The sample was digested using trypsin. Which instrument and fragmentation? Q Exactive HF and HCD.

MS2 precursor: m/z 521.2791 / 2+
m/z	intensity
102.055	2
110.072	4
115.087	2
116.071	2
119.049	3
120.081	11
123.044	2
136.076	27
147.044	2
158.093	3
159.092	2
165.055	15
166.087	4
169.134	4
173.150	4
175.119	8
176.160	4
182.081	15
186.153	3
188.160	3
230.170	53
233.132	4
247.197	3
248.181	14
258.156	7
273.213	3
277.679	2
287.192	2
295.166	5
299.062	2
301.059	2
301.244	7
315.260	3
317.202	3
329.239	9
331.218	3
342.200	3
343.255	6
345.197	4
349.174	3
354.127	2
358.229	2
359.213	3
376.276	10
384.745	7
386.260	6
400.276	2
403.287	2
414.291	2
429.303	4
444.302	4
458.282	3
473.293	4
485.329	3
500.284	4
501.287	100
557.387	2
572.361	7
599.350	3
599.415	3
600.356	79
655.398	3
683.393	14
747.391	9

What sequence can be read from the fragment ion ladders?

The precursor is at m/z 521.2791, its charge is 2+, and its neutral mass is 1040.544 Da.

The b ladder begins at 1.007 (a proton) and is read from the N-terminus:
b1 329.239: +328.232 = V with the terminal +229.16
b2 386.260: +57.021 = G
b3 501.287: +115.027 = D
b4 600.356: +99.069 = V
b5 747.391: +147.035 = M(+15.99)
From the final b ion to the full peptide (MH+, water subtracted): 276.15 = a gap consistent with L/I + Y

Combined: (+229.16)-VGDVM(+15.99)<gap 276.15>. These steps give only the mass of each gap.

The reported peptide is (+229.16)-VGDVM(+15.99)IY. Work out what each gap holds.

The gap of 276.15 is IY, calculated 276.147.
Total: 1040.542 Da calculated, 1040.544 Da from the precursor.

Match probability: 0.99
Annotated peaks: 182.08 -> y1, 295.17 -> y2, 329.24 -> b1, 386.26 -> b2, 501.29 -> b3, 600.36 -> b4, 747.39 -> b5, 683.39 -> b5-CH4SO, 301.24 -> a1, 473.29 -> a3, 572.36 -> a4, 136.08 -> imm(Y), 230.17 -> intact tag